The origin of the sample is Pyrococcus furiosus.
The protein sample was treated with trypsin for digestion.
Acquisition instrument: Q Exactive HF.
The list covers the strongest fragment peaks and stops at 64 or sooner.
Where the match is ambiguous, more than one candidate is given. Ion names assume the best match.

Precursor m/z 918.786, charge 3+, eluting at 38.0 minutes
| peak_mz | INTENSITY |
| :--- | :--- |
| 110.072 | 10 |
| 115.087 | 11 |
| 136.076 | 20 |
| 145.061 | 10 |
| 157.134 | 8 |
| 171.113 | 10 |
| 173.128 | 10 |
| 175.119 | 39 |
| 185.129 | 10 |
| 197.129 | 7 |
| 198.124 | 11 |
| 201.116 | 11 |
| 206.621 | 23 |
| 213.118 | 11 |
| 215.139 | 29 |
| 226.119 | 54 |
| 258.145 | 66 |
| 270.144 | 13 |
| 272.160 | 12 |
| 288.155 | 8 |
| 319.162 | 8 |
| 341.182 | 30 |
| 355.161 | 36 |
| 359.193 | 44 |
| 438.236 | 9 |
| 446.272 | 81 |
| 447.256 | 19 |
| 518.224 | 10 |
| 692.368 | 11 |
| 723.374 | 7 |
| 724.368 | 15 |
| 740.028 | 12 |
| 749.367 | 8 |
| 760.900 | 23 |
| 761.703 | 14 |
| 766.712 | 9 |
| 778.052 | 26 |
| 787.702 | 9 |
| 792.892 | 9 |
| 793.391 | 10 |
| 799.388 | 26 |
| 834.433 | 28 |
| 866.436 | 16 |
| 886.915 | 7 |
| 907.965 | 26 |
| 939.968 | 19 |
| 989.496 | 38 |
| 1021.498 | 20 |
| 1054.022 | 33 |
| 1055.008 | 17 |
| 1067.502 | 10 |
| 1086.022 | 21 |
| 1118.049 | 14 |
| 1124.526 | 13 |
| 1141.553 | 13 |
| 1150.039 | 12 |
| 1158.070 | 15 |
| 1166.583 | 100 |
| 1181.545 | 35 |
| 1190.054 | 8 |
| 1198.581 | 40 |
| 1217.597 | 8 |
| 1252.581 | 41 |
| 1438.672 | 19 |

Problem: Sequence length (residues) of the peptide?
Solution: 25 residues in total.

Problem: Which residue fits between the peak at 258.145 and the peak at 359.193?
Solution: The residue mass of threonine (T) is 101.048, which matches the gap of 101.048.

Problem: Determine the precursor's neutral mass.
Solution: Take the m/z, subtract 1.00728, multiply what remains by 3, and you get 2753.336 Da.

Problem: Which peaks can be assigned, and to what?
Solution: 175.119 (y1), 446.272 (y4), 724.368 (y14(2+)), 792.892 (y15(2+)), 866.436 (y16(2+)), 939.968 (y17(2+)), 1021.498 (y18(2+)), 1086.022 (y19(2+)), 1198.581 (y21(2+)), 145.061 (b2), 258.145 (b3), 359.193 (b4), 692.368 (y14-CH4SO(2+)), 760.900 (y15-CH4SO(2+)), 834.433 (y16-CH4SO(2+)), 907.965 (y17-CH4SO(2+)), 989.496 (y18-CH4SO(2+)), 1054.022 (y19-CH4SO(2+)), 1166.583 (y21-CH4SO(2+)), 1190.054 (y21-NH3(2+)), 341.182 (b4-H2O), 438.236 (b5-H2O), 272.160 (int(GLT)), 355.161 (int(PQE)), 518.224 (int(PQEY)), 110.072 (imm H), 136.076 (imm Y), 793.391 (y15(2+)+i)

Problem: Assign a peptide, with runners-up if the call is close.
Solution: SGLTPQEYFFHAM[Oxidation]GGREGLVDTAVR (0.99)

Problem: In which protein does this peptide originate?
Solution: DNA-directed RNA polymerase subunit Rpo1N (rpoA1, A0A5C0XPL7), residues 811 to 835 (not unique: other genes encoding it, 1).

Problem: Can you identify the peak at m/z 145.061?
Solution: Peak at m/z 145.061, assigned b2: the first 2 residues (SG), charge 1+.

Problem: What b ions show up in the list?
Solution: b2, b3 and b4.